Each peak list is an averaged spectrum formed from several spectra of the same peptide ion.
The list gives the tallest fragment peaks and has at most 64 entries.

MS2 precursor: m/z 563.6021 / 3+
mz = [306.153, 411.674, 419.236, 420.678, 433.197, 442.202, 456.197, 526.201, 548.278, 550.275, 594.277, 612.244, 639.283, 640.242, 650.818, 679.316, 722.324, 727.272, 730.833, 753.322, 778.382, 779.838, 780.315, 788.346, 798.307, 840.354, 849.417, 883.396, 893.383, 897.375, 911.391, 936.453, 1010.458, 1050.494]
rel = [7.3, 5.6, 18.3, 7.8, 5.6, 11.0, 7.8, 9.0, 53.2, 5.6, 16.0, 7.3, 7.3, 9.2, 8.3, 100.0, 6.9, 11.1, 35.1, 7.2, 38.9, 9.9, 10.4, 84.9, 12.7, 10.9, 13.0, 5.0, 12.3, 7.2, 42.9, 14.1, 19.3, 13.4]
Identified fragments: 306.15 = y2, 411.67 = b7-18(2+), 419.24 = y3, 420.68 = b7(2+), 456.20 = b8(2+), 526.20 = int(DC(cam)LH), 548.28 = y4, 594.28 = y10(2+), 639.28 = b5, 650.82 = y11(2+), 679.32 = y5, 722.32 = y12-17(2+), 730.83 = y12(2+), 753.32 = b6, 778.38 = y6, 779.84 = y13-17(2+), 788.35 = y13(2+), 840.35 = b7, 849.42 = y7, 883.40 = a8, 893.38 = b8-18, 911.39 = b8, 936.45 = y8, 1010.46 = b9, 1050.49 = y9
Top hit: IDC(cam)LHNSAVMELMR
ID confidence: near certain, 99%
Modifications: carbamidomethylation on C3
Theoretical neutral mass: 1687.7844 Da
Explained intensity: 87%

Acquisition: The specimen is from Zea mays. The peptide ions were fragmented by CID.